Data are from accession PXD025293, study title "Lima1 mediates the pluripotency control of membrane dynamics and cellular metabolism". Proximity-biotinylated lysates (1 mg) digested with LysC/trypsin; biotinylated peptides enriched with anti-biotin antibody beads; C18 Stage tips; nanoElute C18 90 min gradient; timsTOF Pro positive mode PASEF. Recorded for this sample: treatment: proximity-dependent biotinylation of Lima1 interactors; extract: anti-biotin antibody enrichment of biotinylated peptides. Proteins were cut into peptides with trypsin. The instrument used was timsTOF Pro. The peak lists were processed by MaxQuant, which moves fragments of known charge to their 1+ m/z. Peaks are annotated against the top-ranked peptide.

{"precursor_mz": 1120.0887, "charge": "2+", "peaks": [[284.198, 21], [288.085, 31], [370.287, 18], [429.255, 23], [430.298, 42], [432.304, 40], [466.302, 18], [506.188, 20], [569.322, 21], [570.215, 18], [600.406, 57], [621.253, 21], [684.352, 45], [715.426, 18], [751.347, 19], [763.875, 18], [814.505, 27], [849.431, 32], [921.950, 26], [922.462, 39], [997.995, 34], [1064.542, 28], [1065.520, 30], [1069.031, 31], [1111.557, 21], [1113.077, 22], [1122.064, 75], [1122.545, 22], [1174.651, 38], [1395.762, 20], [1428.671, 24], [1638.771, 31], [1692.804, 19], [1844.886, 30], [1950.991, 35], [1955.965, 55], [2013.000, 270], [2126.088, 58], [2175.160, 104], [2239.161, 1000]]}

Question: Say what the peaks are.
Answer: 430.298 [y4], 600.406 [y6 +AV], 715.426 [y7 +D], 814.505 [y8 +V], 1174.651 [y11 +NM[+15.9949]V], 921.950 [y17++], 1955.965 [y18 +I], 2013.000 [y19 +G], 2126.088 [y20 +I], 284.198 [b3 +IIG], 569.322 [b6 +IN[+0.9840]G], 684.352 [b7 +D], 1065.520 [b10 +YFA], 997.995 [y19-H2O++], 1692.804 [b16-H2O], 1111.557 [p-NH3++], 2239.161 [p]

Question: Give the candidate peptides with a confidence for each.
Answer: IIGIN[+0.9840]GDYFANM[+15.9949]VVDAVLAVK (strong, 95%)

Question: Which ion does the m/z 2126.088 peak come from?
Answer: For m/z 2126.088, the assignment is y20: the last 20 residues (IGINGDYFANMVVDAVLAVK), charge 1+.